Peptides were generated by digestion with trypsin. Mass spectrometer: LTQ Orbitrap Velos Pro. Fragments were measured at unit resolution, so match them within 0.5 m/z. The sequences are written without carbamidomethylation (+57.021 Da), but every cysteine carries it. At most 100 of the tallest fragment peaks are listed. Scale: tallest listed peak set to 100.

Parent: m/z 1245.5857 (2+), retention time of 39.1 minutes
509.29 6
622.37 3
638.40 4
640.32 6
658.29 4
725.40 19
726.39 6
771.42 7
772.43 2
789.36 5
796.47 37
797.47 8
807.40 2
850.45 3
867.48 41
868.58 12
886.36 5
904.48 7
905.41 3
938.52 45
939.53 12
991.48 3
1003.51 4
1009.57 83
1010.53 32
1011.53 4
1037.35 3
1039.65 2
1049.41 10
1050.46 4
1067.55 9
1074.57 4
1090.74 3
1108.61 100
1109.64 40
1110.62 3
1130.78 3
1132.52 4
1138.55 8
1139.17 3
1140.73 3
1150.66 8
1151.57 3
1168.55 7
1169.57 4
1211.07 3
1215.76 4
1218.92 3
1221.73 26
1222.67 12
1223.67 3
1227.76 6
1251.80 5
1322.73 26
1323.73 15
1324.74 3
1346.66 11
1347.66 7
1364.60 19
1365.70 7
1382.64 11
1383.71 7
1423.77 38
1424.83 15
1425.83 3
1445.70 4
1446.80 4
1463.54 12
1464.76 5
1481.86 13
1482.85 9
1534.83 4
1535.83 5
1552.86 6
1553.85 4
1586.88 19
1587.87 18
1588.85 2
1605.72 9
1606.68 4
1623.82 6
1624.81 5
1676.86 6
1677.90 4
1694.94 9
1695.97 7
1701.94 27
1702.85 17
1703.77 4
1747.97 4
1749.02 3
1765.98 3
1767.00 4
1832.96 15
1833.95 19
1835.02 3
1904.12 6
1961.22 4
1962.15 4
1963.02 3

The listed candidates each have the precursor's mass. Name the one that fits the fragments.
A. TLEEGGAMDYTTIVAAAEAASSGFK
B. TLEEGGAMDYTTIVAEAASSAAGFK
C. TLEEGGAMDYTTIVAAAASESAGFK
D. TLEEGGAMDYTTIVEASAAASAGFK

Candidate C.

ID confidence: firm
Peak labels: 509.29 is y5, 638.40 is y6, 725.40 is y7, 796.47 is y8, 867.48 is y9, 938.52 is y10, 1009.57 is y11, 1108.61 is y12, 1221.73 is y13, 1322.73 is y14, 1423.77 is y15, 1586.88 is y16, 1701.94 is y17, 1832.96 is y18, 1904.12 is y19, 1138.55 is y23++, 658.29 is b7, 789.36 is b8, 904.48 is b9, 1067.55 is b10, 1168.55 is b11, 1382.64 is b13, 1481.86 is b14, 1552.86 is b15, 1623.82 is b16, 1694.94 is b17, 1765.98 is b18, 850.45 is y9-NH3, 640.32 is b7-H2O, 771.42 is b8-H2O, 886.36 is b9-H2O, 1049.41 is b10-H2O, 1150.66 is b11-H2O, 1364.60 is b13-H2O, 1534.83 is b15-H2O, 1605.72 is b16-H2O, 1676.86 is b17-H2O, 1747.97 is b18-H2O, 726.39 is y7 13C, 797.47 is y8 13C, 868.58 is y9 13C, 905.41 is b9 13C, 939.53 is y10 13C, 1010.53 is y11 13C, 1109.64 is y12 13C, 1169.57 is b11 13C, 1222.67 is y13 13C, 1323.73 is y14 13C, 1365.70 is b13-H2O 13C, 1383.71 is b13 13C, 1424.83 is y15 13C, 1482.85 is b14 13C, 1553.85 is b15 13C, 1587.87 is y16 13C, 1606.68 is b16-H2O 13C, 1624.81 is b16 13C, 1677.90 is b17-H2O 13C, 1695.97 is b17 13C, 1702.85 is y17 13C, 1749.02 is b18-H2O 13C, 1833.95 is y18 13C